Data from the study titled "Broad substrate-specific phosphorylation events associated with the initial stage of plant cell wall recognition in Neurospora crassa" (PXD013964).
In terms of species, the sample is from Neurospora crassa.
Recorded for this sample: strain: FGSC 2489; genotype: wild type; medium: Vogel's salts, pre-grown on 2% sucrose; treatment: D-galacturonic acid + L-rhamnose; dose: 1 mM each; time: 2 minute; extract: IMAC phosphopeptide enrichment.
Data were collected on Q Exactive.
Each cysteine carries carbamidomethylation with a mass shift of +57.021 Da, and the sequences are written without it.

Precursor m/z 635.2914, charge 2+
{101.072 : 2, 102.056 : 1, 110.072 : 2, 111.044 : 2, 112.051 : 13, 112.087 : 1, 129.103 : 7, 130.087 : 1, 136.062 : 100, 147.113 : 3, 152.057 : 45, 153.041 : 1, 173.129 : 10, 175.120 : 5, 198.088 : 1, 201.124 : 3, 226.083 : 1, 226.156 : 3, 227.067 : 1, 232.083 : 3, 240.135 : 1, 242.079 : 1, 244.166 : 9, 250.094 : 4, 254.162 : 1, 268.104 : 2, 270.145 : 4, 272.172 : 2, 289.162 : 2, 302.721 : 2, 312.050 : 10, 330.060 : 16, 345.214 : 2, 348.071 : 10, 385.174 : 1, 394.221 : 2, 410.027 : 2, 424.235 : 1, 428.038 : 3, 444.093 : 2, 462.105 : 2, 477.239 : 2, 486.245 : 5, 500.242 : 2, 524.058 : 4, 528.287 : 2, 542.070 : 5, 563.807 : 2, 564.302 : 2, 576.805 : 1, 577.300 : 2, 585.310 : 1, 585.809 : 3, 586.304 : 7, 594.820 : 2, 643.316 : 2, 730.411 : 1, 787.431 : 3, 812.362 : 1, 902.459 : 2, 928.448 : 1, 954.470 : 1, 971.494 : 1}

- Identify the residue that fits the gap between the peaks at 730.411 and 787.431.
  The residue matching the gap of 57.020 is glycine (G), residue mass 57.021.

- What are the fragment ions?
  147.113 = y1 +K; 244.166 = y2 +P; 345.214 = y3 +T; 730.411 = y7; 787.431 = y8 +G; 394.221 = y8²⁺; 902.459 = y9 +D; 201.124 = b2 +SL; 129.103 = y1-H2O; 130.087 = y1-NH3; 226.156 = y2-H2O; 486.245 = y10-H3PO4²⁺; 270.145 = b3-H3PO4; 385.174 = b4-H3PO4; 173.129 = a2; 586.304 = precursor-H3PO4²⁺; 102.056 = imm E

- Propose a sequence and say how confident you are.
  SLS(ph)DGGAKETPK
Est. probability: 0.98

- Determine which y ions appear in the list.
  y1, y2, y3, y7, y8 and y9.

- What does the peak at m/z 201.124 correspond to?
  Identity of m/z 201.124: b2 - the first 2 residues (SL), charge 1+.

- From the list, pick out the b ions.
  b2.